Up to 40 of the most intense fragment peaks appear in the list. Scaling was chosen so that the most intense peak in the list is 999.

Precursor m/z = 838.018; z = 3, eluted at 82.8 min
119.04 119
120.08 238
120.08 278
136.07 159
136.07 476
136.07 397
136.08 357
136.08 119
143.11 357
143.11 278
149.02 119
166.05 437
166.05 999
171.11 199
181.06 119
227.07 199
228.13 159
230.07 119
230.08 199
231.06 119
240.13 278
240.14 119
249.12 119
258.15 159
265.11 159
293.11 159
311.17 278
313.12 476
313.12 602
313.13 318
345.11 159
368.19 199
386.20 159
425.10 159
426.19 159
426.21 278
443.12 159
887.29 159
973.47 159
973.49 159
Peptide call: GLSAGLDDYVYEDNLDNDDDFM(ox) (high, 90%)
Modifications: oxidation on M22
Chemical formula: C106H150N24O45S
Intensity explained: 42%
Backbone bonds with an ion: 6 of 21
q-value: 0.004
From protein: Uncharacterized protein (CHLRE_06g308850v5, A0A2K3DRI2)
Observed mass: 2511.032 Da
Residues the ladder does not order: G1-L2, A4-G5, L6-L15, D16-D20
Ions assigned: 166.05 (y1), 313.12 (y2), 887.29 (y7), 171.11 (b2), 258.15 (b3), 386.20 (b5), 249.12 (y2-64), 240.13 (b3-18), 311.17 (b4-18), 368.19 (b5-18), 973.47 (b10-18), 345.11 (internal DND), 120.08 (Imm-F), 136.08 (Imm-Y)

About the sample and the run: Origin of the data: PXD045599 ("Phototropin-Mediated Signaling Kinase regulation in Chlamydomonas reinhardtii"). The sample under study is from Chlamydomonas reinhardtii. Phosphoproteomics of Chlamydomonas reinhardtii wild type and phototropin mutant cells to find kinases in the phototropin signaling pathway. Cells were dark acclimated and then exposed to blue light. Proteolytic enzyme: trypsin. Instrument: TripleTOF 5600.